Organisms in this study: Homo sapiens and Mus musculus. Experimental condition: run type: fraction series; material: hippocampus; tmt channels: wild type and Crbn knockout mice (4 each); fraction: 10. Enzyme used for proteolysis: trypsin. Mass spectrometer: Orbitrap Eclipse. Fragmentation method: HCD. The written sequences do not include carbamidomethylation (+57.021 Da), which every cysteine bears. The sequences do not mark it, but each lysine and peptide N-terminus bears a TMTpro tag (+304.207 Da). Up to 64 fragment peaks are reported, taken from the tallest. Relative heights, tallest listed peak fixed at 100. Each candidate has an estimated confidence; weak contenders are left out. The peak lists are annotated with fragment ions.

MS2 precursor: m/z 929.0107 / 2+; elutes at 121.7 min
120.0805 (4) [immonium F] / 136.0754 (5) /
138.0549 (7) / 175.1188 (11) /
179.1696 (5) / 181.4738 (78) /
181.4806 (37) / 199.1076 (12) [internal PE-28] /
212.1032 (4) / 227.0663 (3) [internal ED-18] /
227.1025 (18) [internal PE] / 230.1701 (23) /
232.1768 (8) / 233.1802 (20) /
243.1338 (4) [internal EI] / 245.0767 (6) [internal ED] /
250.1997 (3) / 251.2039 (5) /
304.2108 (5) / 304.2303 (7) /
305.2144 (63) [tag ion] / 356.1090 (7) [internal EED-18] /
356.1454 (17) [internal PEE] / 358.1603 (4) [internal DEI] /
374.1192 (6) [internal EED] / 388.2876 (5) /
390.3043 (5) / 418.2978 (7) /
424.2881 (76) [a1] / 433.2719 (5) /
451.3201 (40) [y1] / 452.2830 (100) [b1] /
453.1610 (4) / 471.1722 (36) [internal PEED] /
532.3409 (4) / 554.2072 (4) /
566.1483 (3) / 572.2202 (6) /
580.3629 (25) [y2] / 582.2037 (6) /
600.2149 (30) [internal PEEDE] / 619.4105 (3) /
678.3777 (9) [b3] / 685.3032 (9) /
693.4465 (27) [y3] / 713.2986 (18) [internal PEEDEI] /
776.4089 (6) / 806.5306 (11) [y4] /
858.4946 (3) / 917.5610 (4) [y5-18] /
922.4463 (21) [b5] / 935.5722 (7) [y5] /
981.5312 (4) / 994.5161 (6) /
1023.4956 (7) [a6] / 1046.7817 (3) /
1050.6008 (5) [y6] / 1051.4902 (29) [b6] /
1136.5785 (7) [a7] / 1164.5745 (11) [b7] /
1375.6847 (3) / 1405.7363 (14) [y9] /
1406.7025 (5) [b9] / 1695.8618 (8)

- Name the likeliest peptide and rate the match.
  FPEEDEILEK
Conf.: 0.99
Close rivals: nothing close

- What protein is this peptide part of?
  Eukaryotic translation initiation factor 2 subunit 2 (Eif2s2, Q99L45, Mus musculus), residues 133 to 142.

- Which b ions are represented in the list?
  b1, b3, b5, b6, b7 and b9.

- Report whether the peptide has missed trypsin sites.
  There are none.